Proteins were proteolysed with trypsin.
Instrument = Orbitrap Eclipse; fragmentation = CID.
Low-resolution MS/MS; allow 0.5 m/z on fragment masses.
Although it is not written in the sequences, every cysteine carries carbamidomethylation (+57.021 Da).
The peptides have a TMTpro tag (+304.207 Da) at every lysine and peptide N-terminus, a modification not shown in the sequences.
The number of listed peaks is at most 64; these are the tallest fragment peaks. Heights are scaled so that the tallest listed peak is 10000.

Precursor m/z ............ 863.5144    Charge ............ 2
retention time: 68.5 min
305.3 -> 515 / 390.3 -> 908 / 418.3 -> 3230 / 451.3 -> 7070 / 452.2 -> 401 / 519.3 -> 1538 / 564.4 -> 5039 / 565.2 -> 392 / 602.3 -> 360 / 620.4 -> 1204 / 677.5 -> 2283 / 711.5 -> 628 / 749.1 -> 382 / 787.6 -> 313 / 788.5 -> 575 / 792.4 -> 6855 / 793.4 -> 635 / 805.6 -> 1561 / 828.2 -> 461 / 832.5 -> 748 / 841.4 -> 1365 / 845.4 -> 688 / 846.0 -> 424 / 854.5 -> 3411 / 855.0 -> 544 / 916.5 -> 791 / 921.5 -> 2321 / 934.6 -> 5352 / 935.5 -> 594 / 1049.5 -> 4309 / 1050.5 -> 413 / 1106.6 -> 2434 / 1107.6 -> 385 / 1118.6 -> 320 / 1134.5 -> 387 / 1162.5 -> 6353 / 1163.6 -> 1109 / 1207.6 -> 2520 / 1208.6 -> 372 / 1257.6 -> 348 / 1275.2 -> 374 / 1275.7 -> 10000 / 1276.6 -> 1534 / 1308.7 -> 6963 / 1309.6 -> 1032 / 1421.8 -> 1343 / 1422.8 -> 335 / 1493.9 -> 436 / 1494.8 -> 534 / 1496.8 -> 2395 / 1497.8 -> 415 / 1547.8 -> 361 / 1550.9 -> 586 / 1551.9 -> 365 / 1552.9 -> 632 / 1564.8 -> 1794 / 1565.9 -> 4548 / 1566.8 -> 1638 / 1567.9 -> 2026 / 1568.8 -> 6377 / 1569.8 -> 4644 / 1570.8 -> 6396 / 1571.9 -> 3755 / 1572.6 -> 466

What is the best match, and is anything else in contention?
LTTGDEQIIK (near certain, 99%)

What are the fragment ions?
451.3  y1+ +K
564.4  y2+ +I
677.5  y3+ +I
805.6  y4+ +Q
934.6  y5+ +E
1106.6  y7+ +GD
1207.6  y8+ +T
1308.7  y9+ +T
418.3  b1+ +L
519.3  b2+ +T
620.4  b3+ +T
792.4  b5+ +GD
921.5  b6+ +E
1162.5  b8+ +QI
1275.7  b9+ +I
787.6  y4-H2O+
788.5  y4-NH3+
916.5  y5-H2O+
602.3  b3-H2O+
1257.6  b9-H2O+
390.3  a1+
1134.5  a8+
1049.5  y6+ or b7+
854.5  parent-H2O++
452.2  y1+ M+1
565.2  y2+ M+1
793.4  b5+ M+1
935.5  y5+ M+1
1107.6  y7+ M+1
1163.6  b8+ M+1
1208.6  y8+ M+1
1276.6  b9+ M+1
1309.6  y9+ M+1

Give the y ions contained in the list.
y1, y2, y3, y4, y5, y7, y8 and y9.